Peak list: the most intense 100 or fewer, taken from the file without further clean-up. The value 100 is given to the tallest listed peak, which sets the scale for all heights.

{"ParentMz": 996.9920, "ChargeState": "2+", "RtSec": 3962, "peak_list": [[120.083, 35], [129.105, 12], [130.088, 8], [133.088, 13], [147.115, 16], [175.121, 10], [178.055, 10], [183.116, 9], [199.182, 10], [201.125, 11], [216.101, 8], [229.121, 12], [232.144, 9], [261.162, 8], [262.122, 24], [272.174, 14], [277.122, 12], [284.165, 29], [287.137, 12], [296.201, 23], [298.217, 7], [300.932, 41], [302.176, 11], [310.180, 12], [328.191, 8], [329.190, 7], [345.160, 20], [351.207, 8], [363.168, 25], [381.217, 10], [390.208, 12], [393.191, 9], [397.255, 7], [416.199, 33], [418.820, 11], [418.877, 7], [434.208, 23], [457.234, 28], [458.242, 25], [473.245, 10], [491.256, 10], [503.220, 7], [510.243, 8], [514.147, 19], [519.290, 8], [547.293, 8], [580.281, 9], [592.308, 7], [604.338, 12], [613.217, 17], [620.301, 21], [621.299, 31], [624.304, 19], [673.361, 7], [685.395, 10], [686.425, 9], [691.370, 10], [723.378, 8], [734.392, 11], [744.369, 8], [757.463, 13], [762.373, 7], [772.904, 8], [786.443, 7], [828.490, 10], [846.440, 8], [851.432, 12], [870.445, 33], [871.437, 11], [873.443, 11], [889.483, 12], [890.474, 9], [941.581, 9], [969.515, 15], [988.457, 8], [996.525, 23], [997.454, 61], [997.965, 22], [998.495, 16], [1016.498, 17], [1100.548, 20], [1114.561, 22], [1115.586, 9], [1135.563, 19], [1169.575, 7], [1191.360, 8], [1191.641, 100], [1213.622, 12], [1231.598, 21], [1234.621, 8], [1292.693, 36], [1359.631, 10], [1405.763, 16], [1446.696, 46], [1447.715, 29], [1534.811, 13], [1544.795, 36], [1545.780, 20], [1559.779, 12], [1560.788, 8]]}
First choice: FNTAISQMMVFVNEAYK, probability 99%
Modifications: none
Mass error: +10.5 ppm
Matched intensity: 27%
Bonds covered: 13 of 16
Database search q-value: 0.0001
Ion assignments: 147.115 (y1 +K), 310.180 (y2 +Y), 381.217 (y3 +A), 624.304 (y5 +NE), 723.378 (y6 +V), 870.445 (y7 +F), 969.515 (y8 +V), 1100.548 (y9 +M), 1231.598 (y10 +M), 1446.696 (y12 +SQ), 1559.779 (y13 +I), 262.122 (b2 +FN), 363.168 (b3 +T), 434.208 (b4 +A), 547.293 (b5 +I), 129.105 (y1-H2O), 130.088 (y1-NH3), 345.160 (b3-H2O), 416.199 (b4-H2O), 744.369 (b7-H2O), 287.137 (NTA internal), 120.083 (F immonium), 1560.788 (y13 isotope)

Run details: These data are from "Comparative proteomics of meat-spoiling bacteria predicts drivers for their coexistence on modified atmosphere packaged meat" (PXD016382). Recorded for this sample: material: bacterial cells; medium: meat simulation medium; time: exponential growth phase. Proteins were digested with trypsin. Measured on Q Exactive HF-X (HCD).